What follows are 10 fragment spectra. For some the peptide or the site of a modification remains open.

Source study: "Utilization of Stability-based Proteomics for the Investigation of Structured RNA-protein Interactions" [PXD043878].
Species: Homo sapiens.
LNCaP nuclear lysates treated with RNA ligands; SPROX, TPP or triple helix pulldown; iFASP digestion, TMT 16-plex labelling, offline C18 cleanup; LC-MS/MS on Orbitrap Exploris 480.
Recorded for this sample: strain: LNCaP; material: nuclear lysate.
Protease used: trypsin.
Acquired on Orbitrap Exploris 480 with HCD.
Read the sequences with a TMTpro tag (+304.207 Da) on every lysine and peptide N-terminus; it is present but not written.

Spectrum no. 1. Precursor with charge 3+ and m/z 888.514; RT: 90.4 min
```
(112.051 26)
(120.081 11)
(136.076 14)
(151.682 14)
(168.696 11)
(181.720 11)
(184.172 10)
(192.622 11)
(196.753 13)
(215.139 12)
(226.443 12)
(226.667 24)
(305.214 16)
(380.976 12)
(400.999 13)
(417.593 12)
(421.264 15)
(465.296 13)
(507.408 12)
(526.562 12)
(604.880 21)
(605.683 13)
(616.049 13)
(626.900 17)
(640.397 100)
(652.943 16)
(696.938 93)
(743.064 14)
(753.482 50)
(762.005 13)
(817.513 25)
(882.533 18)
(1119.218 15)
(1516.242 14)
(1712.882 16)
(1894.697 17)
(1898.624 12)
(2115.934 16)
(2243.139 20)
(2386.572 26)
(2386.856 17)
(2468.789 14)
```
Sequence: IQKETALLQELEDLELGI (90%)
Formula: C107[13C]14H205N23[15N]4O38
Monoisotopic mass: 2662.5290 Da
Intensity explained: 36%
From protein: Eukaryotic translation initiation factor 2A (EIF2A, Q9BY44)
Organism: Homo sapiens
Neutral mass: 2662.520 Da
Annotation:
305.21	tag ion
604.88	b5^2
640.40	b6^2
696.94	b7^2
753.48	b8^2
817.51	b9^2

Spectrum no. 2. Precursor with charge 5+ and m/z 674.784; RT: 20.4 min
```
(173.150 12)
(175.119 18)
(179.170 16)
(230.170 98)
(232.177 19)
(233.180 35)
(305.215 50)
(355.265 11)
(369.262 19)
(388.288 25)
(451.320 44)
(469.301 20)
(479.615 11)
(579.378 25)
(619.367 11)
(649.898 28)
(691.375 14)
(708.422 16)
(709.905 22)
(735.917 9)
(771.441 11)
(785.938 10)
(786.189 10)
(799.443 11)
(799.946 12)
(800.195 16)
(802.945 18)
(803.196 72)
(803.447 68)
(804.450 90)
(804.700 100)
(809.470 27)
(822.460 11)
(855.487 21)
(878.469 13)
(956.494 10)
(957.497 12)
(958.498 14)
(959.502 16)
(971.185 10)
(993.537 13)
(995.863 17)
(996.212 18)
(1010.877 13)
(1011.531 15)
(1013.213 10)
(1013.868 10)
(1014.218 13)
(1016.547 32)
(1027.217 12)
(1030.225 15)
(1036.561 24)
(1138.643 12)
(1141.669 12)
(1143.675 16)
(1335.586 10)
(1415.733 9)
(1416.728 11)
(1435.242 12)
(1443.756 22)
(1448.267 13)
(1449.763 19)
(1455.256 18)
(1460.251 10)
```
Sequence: KAEGGGGGGRPGAPAAGDGKTEQK (90%)
Formula: C119[13C]28H245N35[15N]8O45
Monoisotopic mass: 3368.8907 Da
Intensity explained: 25%
From protein: Heterogeneous nuclear ribonucleoprotein U (HNRNPU, Q00839)
Organism: Homo sapiens
Neutral mass: 3368.884 Da
Annotation:
305.22	tag ion
369.26	b1^2
451.32	y1
469.30	b3^2
579.38	y2
649.90	y6^2
691.38	b18^3
708.42	y3
709.91	b10-17^2
735.92	y8^2
771.44	y9^2
809.47	y4
822.46	b13-17^2
855.49	y11^2
878.47	y23^3
1036.56	b18^2

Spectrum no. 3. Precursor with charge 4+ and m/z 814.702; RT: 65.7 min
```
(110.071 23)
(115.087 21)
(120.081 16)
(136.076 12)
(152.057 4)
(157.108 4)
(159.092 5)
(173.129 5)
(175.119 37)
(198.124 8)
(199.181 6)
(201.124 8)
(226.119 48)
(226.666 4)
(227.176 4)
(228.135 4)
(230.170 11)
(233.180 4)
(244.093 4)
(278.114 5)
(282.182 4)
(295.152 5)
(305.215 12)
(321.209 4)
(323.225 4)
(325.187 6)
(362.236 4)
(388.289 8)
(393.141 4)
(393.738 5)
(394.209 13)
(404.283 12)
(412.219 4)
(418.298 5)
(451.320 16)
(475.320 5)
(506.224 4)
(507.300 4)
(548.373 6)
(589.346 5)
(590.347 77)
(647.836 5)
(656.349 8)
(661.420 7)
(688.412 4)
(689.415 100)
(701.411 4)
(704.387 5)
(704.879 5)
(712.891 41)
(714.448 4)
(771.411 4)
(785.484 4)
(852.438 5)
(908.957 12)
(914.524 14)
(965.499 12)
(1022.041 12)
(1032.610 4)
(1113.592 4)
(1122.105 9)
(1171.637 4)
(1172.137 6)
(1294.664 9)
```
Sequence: GLDVPQVSLIINYDLPNNRELYIHR (99%)
Formula: C141[13C]7H236N38[15N]2O42
Monoisotopic mass: 3254.7736 Da
Intensity explained: 74%
From protein: Eukaryotic initiation factor 4A-III (EIF4A3, P38919)
Organism: Homo sapiens
Neutral mass: 3254.779 Da
Annotation:
110.07	imm H
136.08	imm Y
157.11	y1-18
173.13	internal SL-28
175.12	y1
198.12	internal PQ-28
199.18	internal LI-28
201.12	internal SL
226.12	internal PQ
227.18	internal LI
228.14	internal QV
278.11	internal NY
295.15	y2-17
305.22	tag ion
325.19	internal VPQ
362.24	b1
393.14	internal NYD
412.22	internal PQVS
475.32	b2
506.22	internal INYD
590.35	b3
647.84	y10-17^2
656.35	y10^2
661.42	a4
689.42	b4
701.41	y5
712.89	y11^2
908.96	y14^2
914.52	b6
965.50	y15^2
1022.04	y16^2
1113.59	y18-17^2
1122.11	y18^2
1171.64	y19^2
1172.14	y19^2 13C
1294.66	y10-17

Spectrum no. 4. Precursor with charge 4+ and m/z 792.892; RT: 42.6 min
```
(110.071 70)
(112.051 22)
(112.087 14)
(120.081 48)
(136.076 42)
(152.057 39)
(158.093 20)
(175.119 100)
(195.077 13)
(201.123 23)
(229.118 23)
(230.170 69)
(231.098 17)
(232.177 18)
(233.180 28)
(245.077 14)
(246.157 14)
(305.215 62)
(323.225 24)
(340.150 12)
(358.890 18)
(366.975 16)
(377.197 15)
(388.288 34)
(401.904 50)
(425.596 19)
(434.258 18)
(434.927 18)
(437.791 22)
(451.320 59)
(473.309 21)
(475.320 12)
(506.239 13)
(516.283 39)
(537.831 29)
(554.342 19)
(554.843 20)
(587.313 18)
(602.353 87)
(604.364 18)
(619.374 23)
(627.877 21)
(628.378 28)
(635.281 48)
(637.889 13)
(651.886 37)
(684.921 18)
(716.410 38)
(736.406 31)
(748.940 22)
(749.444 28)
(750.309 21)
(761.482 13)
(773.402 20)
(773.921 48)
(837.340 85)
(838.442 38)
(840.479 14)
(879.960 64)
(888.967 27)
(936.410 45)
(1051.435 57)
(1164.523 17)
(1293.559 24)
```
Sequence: HKAEEVEDETVELDVSDEEMAR (99%)
Formula: C120[13C]14H216N30[15N]4O51S
Monoisotopic mass: 3167.5425 Da
Intensity explained: 61%
From protein: M-phase phosphoprotein 6 (MPHOSPH6, Q99547)
Organism: Homo sapiens
Neutral mass: 3167.539 Da
Annotation:
110.07	imm H
112.09	imm R-17
158.09	y1-17
175.12	y1
201.12	internal TV
229.12	internal EV
231.10	internal ET
245.08	internal ED
246.16	y2
305.22	tag ion
358.89	b4^3
377.20	y3
401.90	b5^3
434.93	b6^3
437.79	b2^2
473.31	b3^2
506.24	y4
516.28	b8^3
537.83	b4^2
602.35	b5^2
635.28	y5
651.89	b6^2
716.41	b7^2
750.31	y6
773.92	b8^2
837.34	y7
838.44	b9^2
879.96	b10-18^2
888.97	b10^2
936.41	y8
1051.44	y9
1164.52	y10
1293.56	y11

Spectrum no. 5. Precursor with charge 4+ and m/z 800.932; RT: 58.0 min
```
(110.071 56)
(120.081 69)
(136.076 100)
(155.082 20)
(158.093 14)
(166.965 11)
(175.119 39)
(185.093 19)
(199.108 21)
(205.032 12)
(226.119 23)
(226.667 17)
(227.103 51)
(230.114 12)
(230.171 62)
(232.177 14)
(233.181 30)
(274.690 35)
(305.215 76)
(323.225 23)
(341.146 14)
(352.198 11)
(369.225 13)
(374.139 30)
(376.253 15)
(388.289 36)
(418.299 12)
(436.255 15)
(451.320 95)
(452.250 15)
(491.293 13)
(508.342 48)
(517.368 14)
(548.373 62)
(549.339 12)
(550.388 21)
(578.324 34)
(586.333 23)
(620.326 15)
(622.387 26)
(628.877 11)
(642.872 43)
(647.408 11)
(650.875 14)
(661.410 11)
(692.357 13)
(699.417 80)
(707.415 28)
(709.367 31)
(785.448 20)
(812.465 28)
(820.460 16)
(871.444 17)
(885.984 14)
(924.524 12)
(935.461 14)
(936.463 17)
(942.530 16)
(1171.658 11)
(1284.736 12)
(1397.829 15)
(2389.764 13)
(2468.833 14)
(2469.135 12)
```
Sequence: THLRDMIILPEM(+15.99)VGSM(+15.99)VGVYNGK (90%)
Formula: C128[13C]14H236N32[15N]4O40S3
Monoisotopic mass: 3199.7053 Da
Intensity explained: 40%
From protein: Small ribosomal subunit protein uS19 (RPS15, P62841)
Organism: Homo sapiens
Neutral mass: 3199.699 Da
Annotation:
110.07	imm H
136.08	imm Y
305.22	tag ion
374.14	internal PEM(+15.99)
451.32	y1
508.34	y2
586.33	b7^2
622.39	y3
642.87	b8^2
699.42	b9^2
785.45	y4
812.47	b11^2
885.98	b12^2
1171.66	b7
1284.74	b8
1397.83	b9

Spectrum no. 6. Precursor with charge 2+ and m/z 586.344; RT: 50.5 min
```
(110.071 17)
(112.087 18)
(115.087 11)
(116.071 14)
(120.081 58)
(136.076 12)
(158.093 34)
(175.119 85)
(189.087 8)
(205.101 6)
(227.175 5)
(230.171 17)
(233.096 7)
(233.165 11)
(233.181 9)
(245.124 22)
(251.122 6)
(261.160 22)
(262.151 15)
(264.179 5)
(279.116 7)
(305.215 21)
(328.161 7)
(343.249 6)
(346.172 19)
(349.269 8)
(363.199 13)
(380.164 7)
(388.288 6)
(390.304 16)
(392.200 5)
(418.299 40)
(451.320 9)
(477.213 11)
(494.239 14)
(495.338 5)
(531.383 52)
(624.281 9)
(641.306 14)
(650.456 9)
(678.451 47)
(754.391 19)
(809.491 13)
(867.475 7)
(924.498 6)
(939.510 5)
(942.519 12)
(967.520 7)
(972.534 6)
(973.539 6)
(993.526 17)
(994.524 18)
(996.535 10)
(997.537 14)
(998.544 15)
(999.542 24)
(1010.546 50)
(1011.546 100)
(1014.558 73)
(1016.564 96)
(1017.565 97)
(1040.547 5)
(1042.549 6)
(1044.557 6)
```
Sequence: LLFMTSR (99%)
Formula: C47[13C]7H91N11[15N]2O13S
Monoisotopic mass: 1170.6756 Da
Intensity explained: 41%
From protein: Integrator complex subunit 3 (INTS3, Q68E01)
Organism: Homo sapiens
Neutral mass: 1170.673 Da
Annotation:
112.09	imm R-17
120.08	imm F
158.09	y1-17
175.12	y1
245.12	y2-17
262.15	y2
305.22	tag ion
346.17	y3-17
363.20	y3
380.16	internal FMT
390.30	a1
392.20	internal LFM
418.30	b1
477.21	y4-17
494.24	y4
531.38	b2
624.28	y5-17
641.31	y5
650.46	a3
678.45	b3
754.39	y6
809.49	b4

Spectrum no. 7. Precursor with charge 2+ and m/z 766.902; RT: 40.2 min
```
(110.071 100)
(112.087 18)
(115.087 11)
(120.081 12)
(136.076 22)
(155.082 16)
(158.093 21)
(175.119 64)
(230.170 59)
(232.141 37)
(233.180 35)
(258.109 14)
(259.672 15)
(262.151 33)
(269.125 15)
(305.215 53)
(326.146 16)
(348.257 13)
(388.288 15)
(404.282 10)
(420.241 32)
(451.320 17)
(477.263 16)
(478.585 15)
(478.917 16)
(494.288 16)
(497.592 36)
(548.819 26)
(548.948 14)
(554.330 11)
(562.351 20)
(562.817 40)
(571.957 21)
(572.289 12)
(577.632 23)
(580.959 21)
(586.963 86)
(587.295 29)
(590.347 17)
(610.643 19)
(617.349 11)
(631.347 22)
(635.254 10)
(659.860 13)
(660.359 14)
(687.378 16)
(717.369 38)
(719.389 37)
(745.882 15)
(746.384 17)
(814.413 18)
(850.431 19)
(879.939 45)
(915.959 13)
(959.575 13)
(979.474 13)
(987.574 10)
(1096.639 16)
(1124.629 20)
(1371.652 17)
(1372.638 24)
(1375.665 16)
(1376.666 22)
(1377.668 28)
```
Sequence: DGLEMEKC (90%)
Formula: C52[13C]14H111N11[15N]4O21S2
Monoisotopic mass: 1531.7871 Da
Intensity explained: 15%
From protein: Translationally-controlled tumor protein (TPT1, P13693)
Organism: Homo sapiens
Neutral mass: 1531.789 Da
Annotation:
305.22	tag ion
420.24	b1
477.26	b2
554.33	y2
562.35	a3
590.35	b3
719.39	b4
814.41	y4
850.43	b5
979.47	b6

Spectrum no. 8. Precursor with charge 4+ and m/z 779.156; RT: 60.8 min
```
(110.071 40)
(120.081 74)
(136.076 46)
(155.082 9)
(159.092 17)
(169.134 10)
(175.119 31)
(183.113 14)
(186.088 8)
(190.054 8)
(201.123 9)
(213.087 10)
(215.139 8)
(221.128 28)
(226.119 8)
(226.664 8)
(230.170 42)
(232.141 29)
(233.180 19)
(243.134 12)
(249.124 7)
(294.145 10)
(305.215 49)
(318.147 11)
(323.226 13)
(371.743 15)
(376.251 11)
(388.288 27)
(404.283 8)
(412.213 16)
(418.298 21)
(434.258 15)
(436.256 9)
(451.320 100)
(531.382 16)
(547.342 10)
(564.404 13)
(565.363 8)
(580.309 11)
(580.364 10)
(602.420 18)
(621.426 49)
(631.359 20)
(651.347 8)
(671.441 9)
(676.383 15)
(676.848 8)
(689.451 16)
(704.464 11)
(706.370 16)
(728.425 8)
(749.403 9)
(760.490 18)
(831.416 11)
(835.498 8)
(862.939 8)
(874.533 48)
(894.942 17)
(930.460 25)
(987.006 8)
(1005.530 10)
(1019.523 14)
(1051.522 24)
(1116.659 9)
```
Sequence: EIEM(+15.99)ASEERPPAQALEIM(+15.99)MGLK (50%); EIEM(+15.99)ASEERPPAQALEIMM(+15.99)GLK (40%)
From protein: Microtubule-associated protein 4 (MAP4, P27816)
Organism: Homo sapiens
Neutral mass: 3112.595 Da
Annotation, assuming the first:
305.22	tag ion
434.26	b1
451.32	y1
547.34	b2
564.40	y2
621.43	y3
676.38	b3
835.50	y5-64
894.94	b13^2
930.46	b14^2
987.01	b15^2
1051.52	b16^2

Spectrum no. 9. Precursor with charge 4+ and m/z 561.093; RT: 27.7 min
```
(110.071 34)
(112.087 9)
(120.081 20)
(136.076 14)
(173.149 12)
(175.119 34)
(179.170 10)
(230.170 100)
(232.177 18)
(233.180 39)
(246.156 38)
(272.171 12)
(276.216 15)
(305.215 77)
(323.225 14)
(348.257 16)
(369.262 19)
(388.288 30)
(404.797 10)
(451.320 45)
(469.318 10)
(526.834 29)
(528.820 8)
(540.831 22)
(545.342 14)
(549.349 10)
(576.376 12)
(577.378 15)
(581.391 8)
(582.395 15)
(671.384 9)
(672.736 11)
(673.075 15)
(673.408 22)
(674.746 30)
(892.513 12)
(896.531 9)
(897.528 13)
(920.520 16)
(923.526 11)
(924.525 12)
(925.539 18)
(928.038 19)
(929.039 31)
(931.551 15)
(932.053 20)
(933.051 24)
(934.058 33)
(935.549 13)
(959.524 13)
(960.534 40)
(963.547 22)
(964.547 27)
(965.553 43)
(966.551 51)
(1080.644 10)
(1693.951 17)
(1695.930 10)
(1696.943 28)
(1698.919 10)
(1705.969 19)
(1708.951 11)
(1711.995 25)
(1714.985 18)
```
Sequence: KVEDM(+15.99)MKK (50%); KVEDMM(+15.99)KK (40%)
From protein: Elongation factor 2 (EEF2, P13639)
Organism: Homo sapiens
Neutral mass: 2240.343 Da
Annotation, assuming the first:
305.22	tag ion
369.26	b1^2
451.32	y1
540.83	b4^2
1080.64	b4

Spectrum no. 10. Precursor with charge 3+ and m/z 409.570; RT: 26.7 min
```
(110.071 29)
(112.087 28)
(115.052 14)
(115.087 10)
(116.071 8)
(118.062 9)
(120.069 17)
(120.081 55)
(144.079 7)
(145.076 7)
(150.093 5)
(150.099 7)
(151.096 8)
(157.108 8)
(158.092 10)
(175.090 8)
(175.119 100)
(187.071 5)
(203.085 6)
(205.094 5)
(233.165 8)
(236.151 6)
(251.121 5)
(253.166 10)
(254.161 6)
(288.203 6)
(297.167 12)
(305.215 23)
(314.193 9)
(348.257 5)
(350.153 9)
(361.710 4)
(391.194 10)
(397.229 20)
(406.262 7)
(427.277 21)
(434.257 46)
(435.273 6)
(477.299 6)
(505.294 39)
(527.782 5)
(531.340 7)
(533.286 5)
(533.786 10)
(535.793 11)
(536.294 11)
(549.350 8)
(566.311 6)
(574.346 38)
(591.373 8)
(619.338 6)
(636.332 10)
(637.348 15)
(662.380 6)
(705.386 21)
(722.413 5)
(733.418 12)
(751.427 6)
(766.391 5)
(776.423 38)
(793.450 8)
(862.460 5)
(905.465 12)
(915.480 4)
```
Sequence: EAMFLRR (99%)
Formula: C48[13C]7H92N14[15N]2O13S
Monoisotopic mass: 1225.6926 Da
Intensity explained: 61%
From protein: RNA-binding protein 42 (RBM42, Q9BTD8)
Organism: Homo sapiens
Neutral mass: 1225.688 Da
Annotation:
112.09	imm R-17
120.08	imm F
157.11	y1-18
158.09	y1-17
175.09	internal AM-28
175.12	y1
203.09	internal AM
305.22	tag ion
314.19	y2-17
350.15	internal AMF
361.71	y5^2
397.23	y6^2
406.26	a1
427.28	y3-17
434.26	b1
477.30	a2
505.29	b2
574.35	y4-17
591.37	y4
636.33	b3
705.39	y5-17
722.41	y5
776.42	y6-17
793.45	y6